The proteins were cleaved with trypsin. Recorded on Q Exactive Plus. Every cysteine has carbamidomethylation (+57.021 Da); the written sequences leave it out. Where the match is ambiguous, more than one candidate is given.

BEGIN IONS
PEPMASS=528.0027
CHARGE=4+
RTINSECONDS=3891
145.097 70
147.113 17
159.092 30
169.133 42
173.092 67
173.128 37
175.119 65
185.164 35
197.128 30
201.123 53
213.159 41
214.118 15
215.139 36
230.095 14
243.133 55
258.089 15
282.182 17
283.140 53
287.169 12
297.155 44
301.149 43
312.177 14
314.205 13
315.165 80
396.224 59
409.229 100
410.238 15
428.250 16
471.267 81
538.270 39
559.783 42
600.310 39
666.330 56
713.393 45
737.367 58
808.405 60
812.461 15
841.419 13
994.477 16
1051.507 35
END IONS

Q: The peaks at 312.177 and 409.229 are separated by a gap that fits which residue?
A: Peak-to-peak difference 97.052; matches proline (P), residue mass 97.053.

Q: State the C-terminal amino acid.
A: Residue: arginine (R).

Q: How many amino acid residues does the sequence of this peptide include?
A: It contains 20 residues.

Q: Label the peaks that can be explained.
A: y1 +R at 175.119 | y2 +H at 312.177 | y3 +P at 409.229 | y4 +E at 538.270 | y5 +Q at 666.330 | y6 +A at 737.367 | y7 +A at 808.405 | y8 +W at 994.477 | y9 +G at 1051.507 | b2 +TA at 173.092 | a2 at 145.097 | int(TAAG) at 301.149 | imm W at 159.092

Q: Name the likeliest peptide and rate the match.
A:
#1 TAVTAAGTPCQGWAAQEPHR, confident, 99%

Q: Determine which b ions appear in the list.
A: b2.